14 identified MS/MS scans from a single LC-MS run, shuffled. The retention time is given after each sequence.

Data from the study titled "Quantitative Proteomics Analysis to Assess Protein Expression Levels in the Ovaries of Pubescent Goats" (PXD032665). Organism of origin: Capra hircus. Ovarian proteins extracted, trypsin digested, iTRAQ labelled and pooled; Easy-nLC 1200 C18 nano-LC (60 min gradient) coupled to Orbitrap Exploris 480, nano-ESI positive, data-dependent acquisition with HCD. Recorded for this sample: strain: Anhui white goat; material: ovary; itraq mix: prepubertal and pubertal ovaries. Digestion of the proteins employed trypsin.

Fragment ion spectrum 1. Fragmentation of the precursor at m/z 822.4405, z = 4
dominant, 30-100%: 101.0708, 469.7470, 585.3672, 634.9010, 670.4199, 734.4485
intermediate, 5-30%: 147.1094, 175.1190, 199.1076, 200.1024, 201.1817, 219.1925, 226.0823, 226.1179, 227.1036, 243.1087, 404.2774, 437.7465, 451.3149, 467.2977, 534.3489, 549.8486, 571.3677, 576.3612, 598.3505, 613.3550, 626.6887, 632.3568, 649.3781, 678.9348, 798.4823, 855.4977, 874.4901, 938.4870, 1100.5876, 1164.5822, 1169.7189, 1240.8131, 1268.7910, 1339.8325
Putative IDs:
  (+304.21)-VLRPQVTAVAQQNQGEVPEPQDM(+15.99)K(+304.21) (confident, 99%)
Ions assigned:
634.9010 b9^2
585.3672 b8^2
670.4199 b10^2
469.7470 y5^2
101.0708 immonium Q
734.4485 b11^2
874.4901 y5-64
549.8486 b7^2
1100.5876 y7-64
938.4870 y5
1164.5822 y7
243.1087 QN internal
1339.8325 b10
404.2774 b1
534.3489 y2-64
1268.7910 b9
798.4823 b12^2
576.3612 b8-18^2
1169.7189 b8
227.1036 PE internal
451.3149 y1
649.3781 y3-64
226.1179 PQ internal
199.1076 PE-28 internal
598.3505 y2
855.4977 b13^2
200.1024 AQ internal
437.7465 y5-64^2
Recorded at 36.7 min

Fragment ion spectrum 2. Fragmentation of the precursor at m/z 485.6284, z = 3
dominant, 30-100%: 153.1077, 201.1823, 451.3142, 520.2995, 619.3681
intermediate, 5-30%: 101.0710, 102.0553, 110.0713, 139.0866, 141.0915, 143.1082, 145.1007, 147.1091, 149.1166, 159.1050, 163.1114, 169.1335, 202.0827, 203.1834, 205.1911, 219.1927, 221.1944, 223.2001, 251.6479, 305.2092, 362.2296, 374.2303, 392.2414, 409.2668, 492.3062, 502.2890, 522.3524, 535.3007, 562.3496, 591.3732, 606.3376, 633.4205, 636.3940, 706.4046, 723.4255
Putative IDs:
  (+304.21)-SQVISNAK(+304.21) (confident, 99%)
Ions assigned:
520.2995 b2
619.3681 b3
451.3142 y1
502.2890 b2-18
392.2414 b1
305.2092 tag ion
591.3732 a3
723.4255 y4
492.3062 a2
101.0710 immonium Q
522.3524 y2
202.0827 SN internal
636.3940 y3
706.4046 y4-17
Recorded at 28.7 min

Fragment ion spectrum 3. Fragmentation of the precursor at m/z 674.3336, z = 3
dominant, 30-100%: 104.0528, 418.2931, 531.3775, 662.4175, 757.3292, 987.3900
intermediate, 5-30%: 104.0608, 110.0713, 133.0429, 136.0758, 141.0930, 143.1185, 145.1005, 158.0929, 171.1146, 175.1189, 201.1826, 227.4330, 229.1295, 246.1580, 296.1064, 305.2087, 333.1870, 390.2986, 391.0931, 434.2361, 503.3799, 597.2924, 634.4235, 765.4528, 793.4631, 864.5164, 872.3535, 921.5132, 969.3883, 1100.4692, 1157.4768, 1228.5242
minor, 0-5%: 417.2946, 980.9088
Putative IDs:
  (+304.21)-LLMMAGIDDC(+57.02)YTSAR (confident, 99%)
Ions assigned:
531.3775 b2
662.4175 b3
418.2931 b1
104.0528 immonium M
987.3900 y8
757.3292 y6
872.3535 y7
175.1189 y1
597.2924 y5
1157.4768 y10
793.4631 b4
921.5132 b6
434.2361 y4
634.4235 a3
136.0758 immonium Y
503.3799 a2
133.0429 immonium C(cam)
391.0931 DDC(+57.02) internal
333.1870 y3
390.2986 a1
1228.5242 y11
246.1580 y2
1100.4692 y9
969.3883 y8-18
158.0929 y1-17
229.1295 y2-17
Recorded at 55.9 min

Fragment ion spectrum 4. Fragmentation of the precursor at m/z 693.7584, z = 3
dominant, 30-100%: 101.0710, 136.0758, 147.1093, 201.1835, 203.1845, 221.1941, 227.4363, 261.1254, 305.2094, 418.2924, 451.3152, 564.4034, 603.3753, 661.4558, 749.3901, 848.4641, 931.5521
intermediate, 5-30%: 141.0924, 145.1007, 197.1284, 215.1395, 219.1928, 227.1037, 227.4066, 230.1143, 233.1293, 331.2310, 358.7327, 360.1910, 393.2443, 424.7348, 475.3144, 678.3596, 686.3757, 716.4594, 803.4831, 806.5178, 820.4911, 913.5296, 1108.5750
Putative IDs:
  (+304.21)-IGQLSQLTQLELK(+304.21) (confident, 99%)
Ions assigned:
451.3152 y1
603.3753 b3
418.2924 b1
564.4034 y2
931.5521 b6
101.0710 immonium Q
305.2094 tag ion
716.4594 b4
803.4831 b5
913.5296 b6-18
806.5178 y4
475.3144 b2
Recorded at 55.3 min

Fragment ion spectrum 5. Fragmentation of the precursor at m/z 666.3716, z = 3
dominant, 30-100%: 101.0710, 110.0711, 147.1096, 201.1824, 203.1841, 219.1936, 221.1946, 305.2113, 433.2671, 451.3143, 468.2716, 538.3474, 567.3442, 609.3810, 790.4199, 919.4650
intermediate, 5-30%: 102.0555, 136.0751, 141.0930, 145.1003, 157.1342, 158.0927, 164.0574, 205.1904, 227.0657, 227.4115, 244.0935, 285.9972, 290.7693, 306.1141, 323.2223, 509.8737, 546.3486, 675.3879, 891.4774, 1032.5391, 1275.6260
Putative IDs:
  (+304.21)-QLEDELQDLASK(+304.21) (confident, 99%)
Ions assigned:
919.4650 b5
451.3143 y1
433.2671 b1
538.3474 y2
609.3810 y3
790.4199 b4
101.0710 immonium Q
305.2113 tag ion
546.3486 b2
675.3879 b3
1032.5391 b6
102.0555 immonium E
1275.6260 b8
Recorded at 49.3 min

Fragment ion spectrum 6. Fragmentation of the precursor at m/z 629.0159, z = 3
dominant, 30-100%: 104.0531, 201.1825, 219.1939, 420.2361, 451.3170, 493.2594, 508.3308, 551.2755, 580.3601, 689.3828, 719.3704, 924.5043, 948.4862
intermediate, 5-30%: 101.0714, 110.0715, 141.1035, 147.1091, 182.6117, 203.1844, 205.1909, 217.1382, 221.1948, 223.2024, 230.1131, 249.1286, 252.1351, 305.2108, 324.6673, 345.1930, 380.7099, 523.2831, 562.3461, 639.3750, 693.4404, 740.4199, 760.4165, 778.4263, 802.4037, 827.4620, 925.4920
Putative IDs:
  (+304.21)-DMPATQMLLEK(+304.21) (confident, 99%)
Ions assigned:
551.2755 b2
420.2361 b1
451.3170 y1
948.4862 b6
104.0531 immonium M
719.3704 b4
580.3601 y2
101.0714 immonium Q
693.4404 y3
802.4037 b5-18
523.2831 a2
562.3461 y2-18
305.2108 tag ion
Recorded at 45.7 min

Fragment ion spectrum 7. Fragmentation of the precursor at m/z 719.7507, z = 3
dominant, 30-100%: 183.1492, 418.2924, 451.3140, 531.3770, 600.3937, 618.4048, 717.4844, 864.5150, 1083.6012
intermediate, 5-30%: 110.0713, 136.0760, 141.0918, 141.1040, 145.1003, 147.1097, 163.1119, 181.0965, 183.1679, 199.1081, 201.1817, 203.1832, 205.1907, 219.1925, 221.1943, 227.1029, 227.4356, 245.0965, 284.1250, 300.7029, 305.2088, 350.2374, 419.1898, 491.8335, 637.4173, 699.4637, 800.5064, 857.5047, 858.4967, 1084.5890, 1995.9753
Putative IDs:
  (+304.21)-LLSVM(+15.99)PIPEGYSVK(+304.21) (confident, 99%)
Ions assigned:
418.2924 b1
451.3140 y1
864.5150 b5
618.4048 b3
531.3770 b2
1083.6012 y7
600.3937 b3-18
717.4844 b4
699.4637 b4-18
227.1029 PE internal
136.0760 immonium Y
637.4173 y3
857.5047 y5
199.1081 PE-28 internal
284.1250 PEG internal
245.0965 M(+15.99)P internal
Recorded at 50.9 min

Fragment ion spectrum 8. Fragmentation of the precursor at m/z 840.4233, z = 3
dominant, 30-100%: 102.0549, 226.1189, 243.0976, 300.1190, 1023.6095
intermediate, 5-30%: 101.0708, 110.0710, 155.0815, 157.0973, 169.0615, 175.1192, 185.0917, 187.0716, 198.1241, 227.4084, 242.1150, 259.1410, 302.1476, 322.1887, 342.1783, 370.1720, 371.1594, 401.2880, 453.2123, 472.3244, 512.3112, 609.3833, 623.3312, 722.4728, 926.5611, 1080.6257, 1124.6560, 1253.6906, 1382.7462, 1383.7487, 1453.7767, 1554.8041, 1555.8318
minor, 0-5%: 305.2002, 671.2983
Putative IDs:
  (+42.01)-AEGAPQPSGQTAEETPGFLHALLR (confident, 99%)
Ions assigned:
300.1190 b3
243.0976 b2
1023.6095 y9
226.1189 PQ internal
102.0549 immonium E
609.3833 y5
1124.6560 y10
370.1720 QPSG internal
175.1192 y1
187.0716 EG internal
198.1241 PQ-28 internal
722.4728 y6
1253.6906 y11
472.3244 y4
1453.7767 y13
185.0917 PS internal
1383.7487 y12 isotope
926.5611 y8
512.3112 y9^2
1382.7462 y12
110.0710 immonium H
169.0615 EG-18 internal
155.0815 PG internal
101.0708 immonium Q
157.0973 PS-28 internal
371.1594 b4
322.1887 LHA internal
302.1476 PGF internal
242.1150 PSG internal
623.3312 PGFLHA internal
401.2880 y3
305.2002 y5^2
Recorded at 55.2 min

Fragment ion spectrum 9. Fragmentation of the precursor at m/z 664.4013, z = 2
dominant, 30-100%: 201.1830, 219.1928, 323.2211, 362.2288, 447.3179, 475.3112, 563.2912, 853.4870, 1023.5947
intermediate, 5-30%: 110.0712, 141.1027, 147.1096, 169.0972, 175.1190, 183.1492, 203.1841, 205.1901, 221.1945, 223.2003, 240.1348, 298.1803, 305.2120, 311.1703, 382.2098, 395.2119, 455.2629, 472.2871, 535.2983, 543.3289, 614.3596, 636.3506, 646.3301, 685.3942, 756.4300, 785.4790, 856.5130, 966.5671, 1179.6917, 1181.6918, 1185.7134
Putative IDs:
  (+304.21)-GLPAAAAPLSR (confident, 99%)
Ions assigned:
362.2288 b1
853.4870 y9
447.3179 a2
475.3112 b2
175.1190 y1
455.2629 y4-17
472.2871 y4
141.1027 PA-28 internal
169.0972 PA internal
785.4790 b6
240.1348 PAA internal
614.3596 y6
966.5671 y10
311.1703 PAAA internal
756.4300 y8
305.2120 tag ion
856.5130 b7
685.3942 y7
543.3289 y5
Recorded at 36.6 min

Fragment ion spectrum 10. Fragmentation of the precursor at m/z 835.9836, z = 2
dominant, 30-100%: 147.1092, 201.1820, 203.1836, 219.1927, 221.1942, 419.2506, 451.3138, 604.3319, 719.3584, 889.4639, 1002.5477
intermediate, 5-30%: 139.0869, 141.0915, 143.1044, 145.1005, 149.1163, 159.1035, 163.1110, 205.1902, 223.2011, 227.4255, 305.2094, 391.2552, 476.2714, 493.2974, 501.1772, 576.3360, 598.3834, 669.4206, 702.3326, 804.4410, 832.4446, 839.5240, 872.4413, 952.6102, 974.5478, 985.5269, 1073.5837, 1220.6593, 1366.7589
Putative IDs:
  (+304.21)-NGQDLGIAFK(+304.21) (confident, 99%)
Ions assigned:
719.3584 b4
889.4639 b6
419.2506 b1
451.3138 y1
1002.5477 b7
604.3319 b3
669.4206 y3
832.4446 b5
1073.5837 b8
598.3834 y2
476.2714 b2
702.3326 b4-17
974.5478 a7
305.2094 tag ion
872.4413 b6-17
839.5240 y5
576.3360 a3
1220.6593 b9
952.6102 y6
391.2552 a1
985.5269 b7-17
Recorded at 40.6 min

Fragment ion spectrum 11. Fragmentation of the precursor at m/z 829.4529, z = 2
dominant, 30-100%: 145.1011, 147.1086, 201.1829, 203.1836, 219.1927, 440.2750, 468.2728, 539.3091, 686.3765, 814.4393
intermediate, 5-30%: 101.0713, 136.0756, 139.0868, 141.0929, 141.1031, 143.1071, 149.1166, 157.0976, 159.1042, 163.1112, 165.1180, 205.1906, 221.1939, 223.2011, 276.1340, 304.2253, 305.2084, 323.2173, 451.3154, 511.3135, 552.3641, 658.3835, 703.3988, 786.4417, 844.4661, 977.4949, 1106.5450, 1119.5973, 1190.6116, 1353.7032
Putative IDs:
  (+304.21)-YAFQYETK(+304.21) (confident, 99%)
Ions assigned:
468.2728 b1
539.3091 b2
686.3765 b3
440.2750 a1
814.4393 b4
451.3154 y1
552.3641 y2
305.2084 tag ion
844.4661 y4
658.3835 a3
136.0756 immonium Y
511.3135 a2
101.0713 immonium Q
977.4949 b5
1106.5450 b6
276.1340 FQ internal
786.4417 a4
1119.5973 y6
Recorded at 36.0 min

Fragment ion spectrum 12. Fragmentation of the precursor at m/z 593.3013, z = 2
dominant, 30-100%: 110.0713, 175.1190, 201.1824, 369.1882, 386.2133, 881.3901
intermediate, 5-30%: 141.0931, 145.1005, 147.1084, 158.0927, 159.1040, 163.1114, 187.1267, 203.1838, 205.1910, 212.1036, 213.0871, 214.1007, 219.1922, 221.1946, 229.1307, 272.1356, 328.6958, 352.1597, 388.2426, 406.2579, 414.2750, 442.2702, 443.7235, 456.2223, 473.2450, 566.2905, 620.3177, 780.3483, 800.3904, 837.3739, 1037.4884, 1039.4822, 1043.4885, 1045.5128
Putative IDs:
  (+304.21)-TC(+57.02)FSPNR (confident, 99%)
Ions assigned:
175.1190 y1
369.1882 y3-17
386.2133 y3
473.2450 y4
780.3483 y6
620.3177 y5
272.1356 y2-17
566.2905 b2
456.2223 y4-17
800.3904 b4
406.2579 b1
158.0927 y1-17
Recorded at 24.6 min

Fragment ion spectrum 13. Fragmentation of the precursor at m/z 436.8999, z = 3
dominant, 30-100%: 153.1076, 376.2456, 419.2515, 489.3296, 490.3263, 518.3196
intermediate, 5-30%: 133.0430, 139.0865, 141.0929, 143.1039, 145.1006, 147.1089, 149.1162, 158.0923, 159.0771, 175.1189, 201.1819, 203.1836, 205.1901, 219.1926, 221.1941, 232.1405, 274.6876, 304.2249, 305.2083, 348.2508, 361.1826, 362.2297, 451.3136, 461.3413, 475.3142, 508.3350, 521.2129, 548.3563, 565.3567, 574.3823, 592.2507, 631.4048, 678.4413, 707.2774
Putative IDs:
  (+304.21)-ALLDAC(+57.02)EGR (confident, 99%)
Ions assigned:
376.2456 b1
489.3296 b2
707.2774 y6
592.2507 y5
232.1405 y2
521.2129 y4
133.0430 immonium C(cam)
361.1826 y3
175.1189 y1
158.0923 y1-17
461.3413 a2
348.2508 a1
Recorded at 33.2 min

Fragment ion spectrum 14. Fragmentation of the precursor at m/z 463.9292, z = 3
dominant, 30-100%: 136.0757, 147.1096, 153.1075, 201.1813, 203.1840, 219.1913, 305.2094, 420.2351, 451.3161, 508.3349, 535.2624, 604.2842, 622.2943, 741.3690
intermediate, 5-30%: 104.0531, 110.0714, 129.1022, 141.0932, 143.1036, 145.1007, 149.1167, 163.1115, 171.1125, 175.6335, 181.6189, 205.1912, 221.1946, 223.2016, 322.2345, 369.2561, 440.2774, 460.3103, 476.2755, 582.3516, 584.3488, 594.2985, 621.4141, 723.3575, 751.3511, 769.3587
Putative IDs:
  (+304.21)-DDSFLGK(+304.21) (confident, 99%)
Ions assigned:
508.3349 y2
622.2943 b3
535.2624 b2
604.2842 b3-18
420.2351 b1
451.3161 y1
741.3690 a4
305.2094 tag ion
769.3587 b4
594.2985 a3
621.4141 y3
751.3511 b4-18
171.1125 LG internal
Recorded at 34.6 min